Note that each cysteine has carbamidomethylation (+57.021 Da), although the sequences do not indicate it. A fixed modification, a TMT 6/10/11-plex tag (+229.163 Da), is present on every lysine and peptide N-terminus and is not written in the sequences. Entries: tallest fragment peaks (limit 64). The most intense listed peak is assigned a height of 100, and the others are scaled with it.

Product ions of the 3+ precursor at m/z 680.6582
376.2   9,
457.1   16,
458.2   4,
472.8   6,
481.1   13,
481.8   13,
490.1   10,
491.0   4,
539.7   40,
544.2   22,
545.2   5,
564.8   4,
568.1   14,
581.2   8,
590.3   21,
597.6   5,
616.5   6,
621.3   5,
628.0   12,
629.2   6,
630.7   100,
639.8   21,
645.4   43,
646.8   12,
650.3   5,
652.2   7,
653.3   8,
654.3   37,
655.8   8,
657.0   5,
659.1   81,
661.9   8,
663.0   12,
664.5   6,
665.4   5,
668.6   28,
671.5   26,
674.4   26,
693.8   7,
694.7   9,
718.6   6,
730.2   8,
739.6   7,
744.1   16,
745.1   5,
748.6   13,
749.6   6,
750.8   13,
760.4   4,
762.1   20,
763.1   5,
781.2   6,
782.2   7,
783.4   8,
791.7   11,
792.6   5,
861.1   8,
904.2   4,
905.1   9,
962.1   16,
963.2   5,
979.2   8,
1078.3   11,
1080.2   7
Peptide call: NQYDNDVTVW(+31.99)SPQGR (prob. 0.90)
Formula: C84[13C]4H131N24[15N]O31
Monoisotopic mass: 2038.9547 Da
Error: -1.0 ppm
Matched intensity: 43%
Backbone bonds with an ion: 8 of 14
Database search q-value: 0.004
Source protein: Proteasome subunit alpha type-1 (Psma1, Q9R1P4)
Observed mass: 2038.953 Da
What each peak is: {"b9-H2O++": 630.7, "y11++": 645.4, "b7++": 539.7, "y5": 544.2, "b8++": 590.3, "b9++": 639.8, "y6": 762.1, "y4": 457.1, "y8 or b6-NH3": 962.1, "y8++": 481.8, "b10++": 748.6, "b7": 1078.3, "b13++": 905.1, "b6": 979.2, "b11-H2O++": 783.4, "b8-H2O++": 581.2, "y5 13C": 545.2, "y6 13C": 763.1, "y4 13C": 458.2}

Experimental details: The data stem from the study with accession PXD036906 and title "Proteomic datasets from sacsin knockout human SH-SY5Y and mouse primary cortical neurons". Taxonomy: Mus musculus. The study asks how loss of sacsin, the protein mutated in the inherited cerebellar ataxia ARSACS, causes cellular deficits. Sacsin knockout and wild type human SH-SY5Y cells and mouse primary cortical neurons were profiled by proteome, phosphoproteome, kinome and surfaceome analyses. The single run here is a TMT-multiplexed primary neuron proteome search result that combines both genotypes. The proteins underwent trypsin digestion. Fragmentation mode: CID. Fragment tolerance: 0.5 m/z.